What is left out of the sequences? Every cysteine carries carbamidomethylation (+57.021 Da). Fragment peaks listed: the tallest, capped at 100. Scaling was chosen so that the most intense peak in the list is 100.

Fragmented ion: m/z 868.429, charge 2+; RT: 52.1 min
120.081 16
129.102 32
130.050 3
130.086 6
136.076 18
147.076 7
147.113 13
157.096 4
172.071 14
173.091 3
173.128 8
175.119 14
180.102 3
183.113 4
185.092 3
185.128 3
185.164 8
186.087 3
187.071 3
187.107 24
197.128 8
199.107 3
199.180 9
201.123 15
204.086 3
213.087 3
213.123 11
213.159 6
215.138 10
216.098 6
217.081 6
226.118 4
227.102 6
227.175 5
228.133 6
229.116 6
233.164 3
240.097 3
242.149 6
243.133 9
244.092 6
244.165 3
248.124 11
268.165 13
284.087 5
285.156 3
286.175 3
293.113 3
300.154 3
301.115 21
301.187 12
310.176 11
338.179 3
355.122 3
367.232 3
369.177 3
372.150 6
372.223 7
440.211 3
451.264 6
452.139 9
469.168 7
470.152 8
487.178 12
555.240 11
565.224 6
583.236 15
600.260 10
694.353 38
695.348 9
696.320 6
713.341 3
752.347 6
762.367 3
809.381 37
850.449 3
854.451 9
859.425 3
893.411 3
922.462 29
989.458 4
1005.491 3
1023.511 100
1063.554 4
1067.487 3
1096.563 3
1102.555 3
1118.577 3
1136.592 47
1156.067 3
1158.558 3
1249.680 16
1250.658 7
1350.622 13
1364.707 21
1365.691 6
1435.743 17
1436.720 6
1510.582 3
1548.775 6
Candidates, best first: {"NGEADLITLDGGEIYR": 0.99}
Molecular formula: C74H118N20O28
Backbone bonds with an ion: 12 of 15
Peak annotations: 136.076 [immonium Y], 172.071 [b2], 175.119 [y1], 187.071 [internal GE], 197.128 [internal IT-H2O], 199.180 [internal LI-CO], 201.123 [internal DL-CO], 215.138 [internal IT], 227.175 [internal LI], 229.116 [internal DL], 243.133 [internal EI], 244.092 [internal GGE], 284.087 [b3-NH3], 300.154 [internal ADL], 301.115 [b3], 338.179 [y2], 355.122 [b4-NH3], 372.150 [b4], 451.264 [y3], 469.168 [b5-H2O], 470.152 [b5-NH3], 487.178 [b5], 583.236 [b6-NH3], 600.260 [b6], 694.353 [y6], 696.320 [b7-NH3], 713.341 [b7], 809.381 [y7], 859.425 [prec-H2O++], 922.462 [y8], 1005.491 [y9-H2O], 1023.511 [y9], 1118.577 [y10-H2O], 1136.592 [y10], 1249.680 [y11], 1364.707 [y12], 1435.743 [y13]

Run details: Source species: Stylophora pistillata. The sample: material: whole body tissue; treatment: seawater pCO2 ~940 ppm; time: 62 days; medium: seawater at 28 C; method: Q Exactive HF, label-free. Proteolysis: trypsin. The spectra were recorded with HCD fragmentation.